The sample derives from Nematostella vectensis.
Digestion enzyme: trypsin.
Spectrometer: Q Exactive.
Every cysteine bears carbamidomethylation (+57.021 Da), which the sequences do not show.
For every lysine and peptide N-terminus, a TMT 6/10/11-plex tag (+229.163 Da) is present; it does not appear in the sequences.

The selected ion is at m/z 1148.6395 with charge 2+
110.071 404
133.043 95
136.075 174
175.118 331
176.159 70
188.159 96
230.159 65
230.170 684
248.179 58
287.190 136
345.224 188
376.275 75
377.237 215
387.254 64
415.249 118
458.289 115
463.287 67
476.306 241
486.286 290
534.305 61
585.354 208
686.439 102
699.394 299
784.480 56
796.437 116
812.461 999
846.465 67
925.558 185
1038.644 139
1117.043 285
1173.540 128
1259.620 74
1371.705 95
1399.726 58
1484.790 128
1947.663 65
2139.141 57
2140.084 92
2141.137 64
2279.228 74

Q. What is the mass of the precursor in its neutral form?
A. The m/z less the proton mass (1.00728), all multiplied by 2, is 2295.264 Da.

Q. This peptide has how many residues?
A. Its length is 20 residues.

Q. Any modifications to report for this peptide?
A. No modifications to list.

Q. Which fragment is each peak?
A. [(175.118, "y1"), (345.224, "y3"), (812.461, "y8"), (1371.705, "y13"), (287.190, "b1"), (415.249, "b2"), (486.286, "b3"), (585.354, "b4"), (699.394, "b5"), (925.558, "b7"), (1038.644, "b8"), (1484.790, "b12"), (387.254, "a2"), (458.289, "a3"), (230.170, "whole tag")]

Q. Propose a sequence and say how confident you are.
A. GQAVNLILTTEDPAAVEAVR 0.99

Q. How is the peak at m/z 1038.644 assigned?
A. The ion b8 gives the peak at m/z 1038.644; it corresponds to the first 8 residues (GQAVNLIL), charge 1+.

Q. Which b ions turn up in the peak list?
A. b1, b2, b3, b4, b5, b7, b8 and b12.